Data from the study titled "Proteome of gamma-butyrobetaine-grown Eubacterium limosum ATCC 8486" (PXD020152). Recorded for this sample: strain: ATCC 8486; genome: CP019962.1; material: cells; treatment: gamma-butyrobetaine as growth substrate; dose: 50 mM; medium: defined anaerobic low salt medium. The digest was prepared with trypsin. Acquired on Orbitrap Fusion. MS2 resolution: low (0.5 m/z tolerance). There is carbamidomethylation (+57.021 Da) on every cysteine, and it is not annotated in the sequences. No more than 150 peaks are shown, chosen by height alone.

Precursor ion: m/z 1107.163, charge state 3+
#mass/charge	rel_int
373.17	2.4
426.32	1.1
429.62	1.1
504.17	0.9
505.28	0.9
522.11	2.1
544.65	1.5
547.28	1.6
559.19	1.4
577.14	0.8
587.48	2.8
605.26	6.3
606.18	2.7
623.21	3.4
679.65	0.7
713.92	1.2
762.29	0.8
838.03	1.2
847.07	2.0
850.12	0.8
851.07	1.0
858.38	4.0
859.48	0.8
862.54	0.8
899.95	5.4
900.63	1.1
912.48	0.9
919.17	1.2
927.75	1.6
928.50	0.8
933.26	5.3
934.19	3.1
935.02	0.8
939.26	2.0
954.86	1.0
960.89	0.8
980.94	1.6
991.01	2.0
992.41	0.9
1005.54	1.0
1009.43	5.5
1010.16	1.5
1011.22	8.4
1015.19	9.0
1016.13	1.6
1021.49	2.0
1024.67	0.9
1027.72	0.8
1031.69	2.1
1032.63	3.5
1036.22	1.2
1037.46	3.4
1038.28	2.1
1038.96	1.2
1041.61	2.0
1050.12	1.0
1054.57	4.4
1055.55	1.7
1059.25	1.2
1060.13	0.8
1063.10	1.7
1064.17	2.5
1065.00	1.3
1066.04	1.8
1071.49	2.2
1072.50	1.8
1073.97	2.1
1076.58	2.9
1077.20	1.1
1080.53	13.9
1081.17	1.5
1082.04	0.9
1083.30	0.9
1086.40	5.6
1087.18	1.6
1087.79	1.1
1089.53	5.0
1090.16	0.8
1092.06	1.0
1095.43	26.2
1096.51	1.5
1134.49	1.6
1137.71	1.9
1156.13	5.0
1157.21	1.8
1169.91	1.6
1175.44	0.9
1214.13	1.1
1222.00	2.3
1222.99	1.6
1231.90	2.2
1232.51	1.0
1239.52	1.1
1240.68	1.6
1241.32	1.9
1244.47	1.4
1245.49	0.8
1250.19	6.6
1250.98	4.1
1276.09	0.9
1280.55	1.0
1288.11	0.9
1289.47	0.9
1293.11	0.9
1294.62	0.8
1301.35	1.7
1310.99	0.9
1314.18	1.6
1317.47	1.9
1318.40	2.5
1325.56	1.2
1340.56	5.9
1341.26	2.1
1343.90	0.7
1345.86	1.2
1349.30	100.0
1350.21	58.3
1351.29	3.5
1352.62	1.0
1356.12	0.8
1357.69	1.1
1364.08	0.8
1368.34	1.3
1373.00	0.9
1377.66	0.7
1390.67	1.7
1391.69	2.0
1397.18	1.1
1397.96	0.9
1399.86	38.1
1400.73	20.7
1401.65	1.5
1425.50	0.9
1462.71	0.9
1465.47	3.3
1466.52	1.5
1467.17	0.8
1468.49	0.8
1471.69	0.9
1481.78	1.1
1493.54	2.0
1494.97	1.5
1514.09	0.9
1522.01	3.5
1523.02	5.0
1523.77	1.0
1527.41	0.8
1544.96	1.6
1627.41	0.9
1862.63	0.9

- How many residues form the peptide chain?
  It contains 33 residues.

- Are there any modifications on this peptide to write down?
  Yes, report oxidation on M18.

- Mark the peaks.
  858.38 y8
939.26 y19 2+
1156.13 y23 2+
1250.19 y25 2+
1349.30 y27 2+
899.95 y27 3+
1399.86 y28 2+
1465.47 y29 2+
1522.01 y31 2+
1015.19 y31 3+
522.11 b5
623.21 b6
1009.43 b10
373.17 b4-H2O
605.26 b6-H2O
606.18 b6-H2O isotope
859.48 y8 isotope

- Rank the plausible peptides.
  EFGGMTPTGMTFGELASM(+15.99)TGGGVQTPGFMGHGR
Confidence: confident
Also possible: none close

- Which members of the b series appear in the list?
  b5, b6 and b10.